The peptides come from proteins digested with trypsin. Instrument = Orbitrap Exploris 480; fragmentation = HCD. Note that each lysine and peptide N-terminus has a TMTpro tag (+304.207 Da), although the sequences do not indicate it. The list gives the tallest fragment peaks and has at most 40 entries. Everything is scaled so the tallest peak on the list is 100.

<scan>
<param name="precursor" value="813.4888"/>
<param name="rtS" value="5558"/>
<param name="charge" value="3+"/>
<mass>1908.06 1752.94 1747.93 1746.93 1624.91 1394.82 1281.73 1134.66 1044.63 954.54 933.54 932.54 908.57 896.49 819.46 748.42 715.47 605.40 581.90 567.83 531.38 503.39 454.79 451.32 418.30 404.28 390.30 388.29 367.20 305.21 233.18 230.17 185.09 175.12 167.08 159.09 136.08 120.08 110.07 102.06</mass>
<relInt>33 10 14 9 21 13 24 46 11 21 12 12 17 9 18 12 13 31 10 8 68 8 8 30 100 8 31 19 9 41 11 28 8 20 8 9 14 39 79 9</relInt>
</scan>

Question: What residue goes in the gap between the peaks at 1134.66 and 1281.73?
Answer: The spacing of 147.07 matches phenylalanine (F), whose residue mass is 147.07.

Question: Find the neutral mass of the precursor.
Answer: Applying (m/z − 1.00728) × 3 yields 2437.445 Da.

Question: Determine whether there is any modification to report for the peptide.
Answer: No, nothing to report.

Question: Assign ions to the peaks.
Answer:
- y1, 451.32
- y3, 605.40
- y5, 908.57
- y5^2+, 454.79
- y7, 1134.66
- y7^2+, 567.83
- y8, 1281.73
- y9, 1394.82
- y11, 1624.91
- y14, 1908.06
- y14^2+, 954.54
- b1, 418.30
- b2, 531.38
- b4, 715.47
- b7, 1044.63
- a1, 390.30
- a2, 503.39
- internal PS-18, 167.08
- internal PS, 185.09
- imm(E), 102.06
- imm(F), 120.08
- intact tag, 305.21

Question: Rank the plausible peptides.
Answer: LLPSVTELFPEFRPGK, almost certain

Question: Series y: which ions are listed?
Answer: y1, y3, y5, y7, y8, y9, y11 and y14.

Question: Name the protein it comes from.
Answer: Transcription initiation factor TFIID subunit 1 (Taf1, Q80UV9), residues 243 to 258.

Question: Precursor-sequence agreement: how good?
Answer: That is an error of +8.8 ppm, since the calculated m/z is 813.4816.